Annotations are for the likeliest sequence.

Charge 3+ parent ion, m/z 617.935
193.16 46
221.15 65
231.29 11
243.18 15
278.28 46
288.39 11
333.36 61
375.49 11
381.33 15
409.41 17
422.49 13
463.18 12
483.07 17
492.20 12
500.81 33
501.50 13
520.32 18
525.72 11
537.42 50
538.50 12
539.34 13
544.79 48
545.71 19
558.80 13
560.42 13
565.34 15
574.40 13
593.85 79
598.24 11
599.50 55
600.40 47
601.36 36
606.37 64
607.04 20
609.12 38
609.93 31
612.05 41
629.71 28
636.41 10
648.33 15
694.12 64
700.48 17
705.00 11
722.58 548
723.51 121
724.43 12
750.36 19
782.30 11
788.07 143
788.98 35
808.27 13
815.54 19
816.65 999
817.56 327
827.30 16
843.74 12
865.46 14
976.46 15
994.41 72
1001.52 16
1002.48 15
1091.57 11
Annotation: 816.65 (y(16)²⁺), 722.58 (y(14)²⁺), 788.07 (y(15)²⁺), 593.85 (y(11)²⁺), 221.15 (b(2)), 694.12 (y(13)²⁺), 544.79 (y(16)³⁺), 278.28 (b(3)), 193.16 (a(2)), 612.05 (p-H2O³⁺), 500.81 (y(9)²⁺), 629.71 (y(12)²⁺)
ID: GYGMGEAGEGQNTTHSQK (0.99)
Mods: none
Order not shown by the fragments: G1-Y2, G8-E9, G10-K18

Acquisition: Species in the dataset: Bathymodiolus thermophilus and Bathymodiolus azoricus. The digesting enzyme was trypsin. Fragment tolerance: 0.5 m/z.